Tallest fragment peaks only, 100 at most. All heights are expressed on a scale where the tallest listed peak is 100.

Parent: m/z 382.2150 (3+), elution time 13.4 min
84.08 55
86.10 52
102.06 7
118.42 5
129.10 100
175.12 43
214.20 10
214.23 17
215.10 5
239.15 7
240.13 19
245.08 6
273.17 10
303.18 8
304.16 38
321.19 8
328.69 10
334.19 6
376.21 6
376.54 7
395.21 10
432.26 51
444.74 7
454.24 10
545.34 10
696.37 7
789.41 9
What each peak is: 175.12: y1 +R, 304.16: y2 +Q(+0.98), 432.26: y3 +K, 545.34: y4 +L, 273.17: y4^2, 789.41: y6 +DE, 395.21: y6^2, 444.74: y7^2 +V, 328.69: y5-H2O^2, 239.15: b2-H2O, 240.13: b2-NH3, 376.21: prec-H2O^3, 376.54: prec-NH3^3, 215.10: internal VD, 245.08: internal DE, 84.08: immonium K-NH3, 86.10: immonium L/I, 102.06: immonium E
Proposed peptide: QKVDELKQ(+0.98)R
Confidence: 0.99
Molecular formula: C48H85N15O17 | Monoisotopic mass: 1143.6248 Da | Precursor error: -1.4 ppm | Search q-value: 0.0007 | Source protein: Superoxide dismutase copper/zinc binding domain-containing protein (DPMN_117744, A0A9D4JL19) | Residues: 54-62 | Protein's organism: Dreissena polymorpha | Measured neutral mass: 1143.623 Da | Order not fixed by the main ion series: Q1-K2, D4-E5

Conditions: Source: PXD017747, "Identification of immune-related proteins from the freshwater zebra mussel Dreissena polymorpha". The sample was taken from Dreissena polymorpha. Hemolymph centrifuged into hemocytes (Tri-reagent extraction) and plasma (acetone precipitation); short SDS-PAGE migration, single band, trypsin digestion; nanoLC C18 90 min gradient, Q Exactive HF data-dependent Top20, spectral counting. Proteolysis: trypsin. Spectrometer: Q Exactive HF.